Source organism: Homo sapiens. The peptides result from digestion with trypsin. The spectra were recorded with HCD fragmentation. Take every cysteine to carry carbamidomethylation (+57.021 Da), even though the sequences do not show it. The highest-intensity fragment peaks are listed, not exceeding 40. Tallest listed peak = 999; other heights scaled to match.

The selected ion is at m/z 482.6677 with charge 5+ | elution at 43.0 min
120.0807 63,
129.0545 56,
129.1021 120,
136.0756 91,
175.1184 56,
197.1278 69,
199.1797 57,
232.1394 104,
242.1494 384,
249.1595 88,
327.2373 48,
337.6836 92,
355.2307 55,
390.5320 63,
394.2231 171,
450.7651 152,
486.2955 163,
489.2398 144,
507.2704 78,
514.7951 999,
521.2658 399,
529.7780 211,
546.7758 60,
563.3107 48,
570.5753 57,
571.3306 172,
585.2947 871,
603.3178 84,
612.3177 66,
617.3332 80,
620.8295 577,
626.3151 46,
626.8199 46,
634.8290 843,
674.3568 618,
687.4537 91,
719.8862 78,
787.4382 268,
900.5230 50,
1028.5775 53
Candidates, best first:
  MRSQEGRPVQVIGALIGKQEGR | confident
Chemical formula: C101H177N35O31S
Mass error: -2.0 ppm
Matched intensity: 75%
Backbone bonds with an ion: 12 of 21
Precursor neutral mass: 2408.302 Da
Stretches of unproven order: M1-V9, Q19-E20
Annotation: 175.1184 (y1) | 197.1278 (int(PV)) | 232.1394 (y2) | 242.1494 (int(IGA)) | 337.6836 (y6^2+) | 355.2307 (int(IGAL)) | 390.5320 (b10^3+) | 394.2231 (y7^2+) | 450.7651 (y8^2+) | 489.2398 (y4) | 514.7951 (y10^2+) | 521.2658 (b9^2+) | 571.3306 (y11^2+) | 585.2947 (b10^2+) | 617.3332 (y5) | 626.3151 (b11-NH3^2+) | 626.8199 (b11-NH3^2+ M+1) | 634.8290 (b11^2+) | 674.3568 (y6) | 719.8862 (b13^2+) | 787.4382 (y7) | 900.5230 (y8) | 1028.5775 (y10)